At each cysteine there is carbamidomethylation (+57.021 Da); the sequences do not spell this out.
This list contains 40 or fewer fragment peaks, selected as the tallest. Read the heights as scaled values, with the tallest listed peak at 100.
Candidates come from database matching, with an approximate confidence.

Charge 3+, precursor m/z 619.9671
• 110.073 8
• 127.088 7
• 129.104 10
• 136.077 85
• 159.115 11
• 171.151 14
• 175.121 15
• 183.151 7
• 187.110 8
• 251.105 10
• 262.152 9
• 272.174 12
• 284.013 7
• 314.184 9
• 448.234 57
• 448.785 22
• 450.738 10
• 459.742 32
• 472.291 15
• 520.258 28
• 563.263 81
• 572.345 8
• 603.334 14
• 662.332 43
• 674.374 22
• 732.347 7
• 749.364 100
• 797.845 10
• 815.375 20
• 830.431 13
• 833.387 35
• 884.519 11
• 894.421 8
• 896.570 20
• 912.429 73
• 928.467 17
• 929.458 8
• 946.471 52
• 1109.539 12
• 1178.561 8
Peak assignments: 175.121 = y1 +R, 262.152 = y2 +S, 448.234 = y3 +W, 563.263 = y4 +D, 662.332 = y5 +V, 749.364 = y6 +S, 912.429 = y7 +Y, 520.258 = b5, 833.387 = b8 +PDT, 946.471 = b9 +I, 1109.539 = b10 +Y, 894.421 = y7-H2O, 815.375 = b8-H2O, 928.467 = b9-H2O, 1178.561 = b11-H2O, 127.088 = a2, 159.115 = internal SV-CO, 187.110 = internal SV, 251.105 = internal YS, 110.073 = H immonium, 136.077 = Y immonium
Match: GPEVHPDTIYSVDWSR
How sure: 0.99
Formula: C83H120N22O27 | Theoretical neutral mass: 1856.8693 Da | Precursor mass error: +5.5 ppm | Intensity explained: 73% | Order not shown by the fragments: G1-H5, P6-T8

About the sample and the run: The sample comes from Homo sapiens. Fragmentation was carried out by HCD.